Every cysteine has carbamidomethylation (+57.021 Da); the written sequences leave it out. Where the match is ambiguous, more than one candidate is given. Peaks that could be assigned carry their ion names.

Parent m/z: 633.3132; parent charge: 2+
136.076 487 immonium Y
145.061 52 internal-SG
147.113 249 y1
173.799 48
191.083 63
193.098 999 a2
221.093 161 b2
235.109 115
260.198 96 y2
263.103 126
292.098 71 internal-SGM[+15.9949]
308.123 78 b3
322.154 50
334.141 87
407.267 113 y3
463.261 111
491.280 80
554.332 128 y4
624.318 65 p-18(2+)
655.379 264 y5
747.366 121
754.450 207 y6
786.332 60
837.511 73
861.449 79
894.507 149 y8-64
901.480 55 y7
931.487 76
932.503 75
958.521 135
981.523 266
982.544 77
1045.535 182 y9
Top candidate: GYSGM[+15.9949]VTFFIK
Posterior probability: 99%
Modified residues: oxidation on M5 | Formula: C60H88N12O16S | Mass error: -3.4 ppm | Intensity explained: 67% | Bond coverage: 9 of 10 | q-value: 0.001

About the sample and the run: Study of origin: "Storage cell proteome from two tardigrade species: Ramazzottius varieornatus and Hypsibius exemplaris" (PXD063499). Species in the dataset: Ramazzottius varieornatus and Hypsibius exemplaris. Conditions of this sample: material: storage cells; treatment: starved 48 h. Proteins were digested with trypsin. Instrument: Orbitrap Exploris 480, HCD.